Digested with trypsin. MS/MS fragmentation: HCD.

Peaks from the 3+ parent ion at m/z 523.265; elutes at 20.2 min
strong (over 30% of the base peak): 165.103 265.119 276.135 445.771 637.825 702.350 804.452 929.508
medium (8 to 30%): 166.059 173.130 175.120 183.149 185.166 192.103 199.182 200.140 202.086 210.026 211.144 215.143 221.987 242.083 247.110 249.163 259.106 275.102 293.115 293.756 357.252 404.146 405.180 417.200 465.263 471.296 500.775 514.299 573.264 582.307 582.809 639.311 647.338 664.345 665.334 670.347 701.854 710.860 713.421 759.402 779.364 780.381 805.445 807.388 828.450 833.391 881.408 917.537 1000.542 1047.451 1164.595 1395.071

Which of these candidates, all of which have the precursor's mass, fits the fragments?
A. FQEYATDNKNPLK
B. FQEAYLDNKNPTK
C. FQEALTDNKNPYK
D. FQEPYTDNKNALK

Candidate A.

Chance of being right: 99%
Annotated peaks:
357.25: y3
471.30: y4
713.42: y6
828.45: y7
929.51: y8
465.26: y8^2
1000.54: y9
500.78: y9^2
582.31: y10^2
710.86: y12^2
276.14: b2
405.18: b3
637.83: y11-18^2
701.85: y12-18^2
702.35: y12-17^2
259.11: b2-17
582.81: y10^2 iso1